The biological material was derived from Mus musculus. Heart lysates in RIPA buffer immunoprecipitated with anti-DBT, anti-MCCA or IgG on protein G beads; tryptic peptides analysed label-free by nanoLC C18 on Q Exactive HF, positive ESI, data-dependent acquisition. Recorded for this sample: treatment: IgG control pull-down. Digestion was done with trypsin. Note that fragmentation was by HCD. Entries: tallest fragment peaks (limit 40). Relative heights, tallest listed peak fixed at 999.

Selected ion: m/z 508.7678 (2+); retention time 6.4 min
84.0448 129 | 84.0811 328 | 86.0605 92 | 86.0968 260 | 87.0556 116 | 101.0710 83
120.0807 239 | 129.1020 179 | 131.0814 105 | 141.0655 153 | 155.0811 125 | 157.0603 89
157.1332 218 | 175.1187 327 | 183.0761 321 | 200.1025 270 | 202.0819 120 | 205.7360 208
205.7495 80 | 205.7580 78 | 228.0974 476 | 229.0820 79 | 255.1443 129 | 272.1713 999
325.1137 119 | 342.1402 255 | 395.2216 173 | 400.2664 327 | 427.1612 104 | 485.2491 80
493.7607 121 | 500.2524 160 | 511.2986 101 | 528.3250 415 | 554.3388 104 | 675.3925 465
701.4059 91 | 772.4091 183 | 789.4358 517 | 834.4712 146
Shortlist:
1. [Delta:H(2)C(2)]-SNNFQKPR [0.85]
2. something unlisted [0.15]
PTMs: an acetaldehyde adduct on the N-terminus | Precursor error: +1.1 ppm | Matched intensity: 69% | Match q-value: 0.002 | Precursor neutral mass: 1015.521 Da | Order not fixed by the main ion series: S1-N2
Peak identities: immonium Q-NH3 84.04, immonium K-NH3 84.08, a(1) 86.06, immonium N 87.06, immonium Q 101.07, immonium F 120.08, y(1) 175.12, a(2) 200.10, b(2) 228.10, y(2)-NH3 255.14, y(2) 272.17, b(3)-NH3 325.11, b(3) 342.14, y(6) 2+ 395.22, y(3) 400.27, prec-NH3 2+ 500.25, y(4)-NH3 511.30, y(4) 528.33, y(5) 675.39, y(6)-NH3 772.41, y(6) 789.44